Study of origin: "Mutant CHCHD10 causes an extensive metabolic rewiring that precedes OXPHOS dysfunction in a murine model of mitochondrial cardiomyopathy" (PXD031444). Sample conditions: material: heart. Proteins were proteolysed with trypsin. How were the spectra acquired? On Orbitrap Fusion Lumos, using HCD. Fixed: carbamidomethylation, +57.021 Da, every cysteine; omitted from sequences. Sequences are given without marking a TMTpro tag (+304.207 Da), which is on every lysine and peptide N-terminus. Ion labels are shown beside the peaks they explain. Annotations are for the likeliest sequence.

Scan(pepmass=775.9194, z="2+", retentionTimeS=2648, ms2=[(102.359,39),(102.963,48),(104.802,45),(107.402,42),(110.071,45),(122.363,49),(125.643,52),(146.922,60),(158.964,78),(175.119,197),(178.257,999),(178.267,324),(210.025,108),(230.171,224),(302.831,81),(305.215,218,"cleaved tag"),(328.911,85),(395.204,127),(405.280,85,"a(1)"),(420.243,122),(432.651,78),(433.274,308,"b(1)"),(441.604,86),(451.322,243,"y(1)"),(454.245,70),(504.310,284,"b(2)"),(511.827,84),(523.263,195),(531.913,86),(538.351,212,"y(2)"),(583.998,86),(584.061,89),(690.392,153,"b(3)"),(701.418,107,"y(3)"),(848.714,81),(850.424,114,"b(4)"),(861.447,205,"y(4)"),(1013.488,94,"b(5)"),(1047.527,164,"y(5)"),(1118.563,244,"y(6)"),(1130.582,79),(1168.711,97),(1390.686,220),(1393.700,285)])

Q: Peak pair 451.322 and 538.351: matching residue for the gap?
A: A residue mass of 87.032, that of serine (S), matches the observed gap of 87.029.

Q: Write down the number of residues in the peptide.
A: 7 residues long.

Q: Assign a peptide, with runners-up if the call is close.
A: QAWCYSK
Reliability: very strong, 99%